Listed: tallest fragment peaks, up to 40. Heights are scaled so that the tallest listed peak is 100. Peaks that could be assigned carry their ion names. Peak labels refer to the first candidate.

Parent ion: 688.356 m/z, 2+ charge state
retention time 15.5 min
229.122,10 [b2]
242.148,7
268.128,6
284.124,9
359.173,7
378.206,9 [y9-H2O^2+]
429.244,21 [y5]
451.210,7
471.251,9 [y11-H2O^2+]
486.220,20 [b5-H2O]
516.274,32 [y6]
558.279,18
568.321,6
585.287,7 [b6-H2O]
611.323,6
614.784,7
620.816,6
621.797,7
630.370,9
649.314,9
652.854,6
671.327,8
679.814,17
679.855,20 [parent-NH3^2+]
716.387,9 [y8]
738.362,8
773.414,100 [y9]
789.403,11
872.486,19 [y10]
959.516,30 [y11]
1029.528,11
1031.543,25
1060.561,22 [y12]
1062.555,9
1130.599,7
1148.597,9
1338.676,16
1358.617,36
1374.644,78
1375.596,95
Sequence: VESTSVGSISPGGAK, 99%
Modifications: none
Calculated monoisotopic mass: 1374.6991 Da
Explained intensity: 41%
Backbone bonds with an ion: 8 of 14
Organism: Mus musculus
Neutral mass: 1374.697 Da
Residues whose order the peaks leave open: V1-E2, S8-I9, P11-K15

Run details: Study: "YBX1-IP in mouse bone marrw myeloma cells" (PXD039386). Species: Mus musculus. Sample details: material: bone marrow myeloma cells; treatment: immunoprecipitation with anti-YBX1 antibody; extract: YBX1 immunoprecipitate, in-gel trypsin digest. Digestion of the proteins employed trypsin. How were the spectra acquired? On Q Exactive HF, using CID.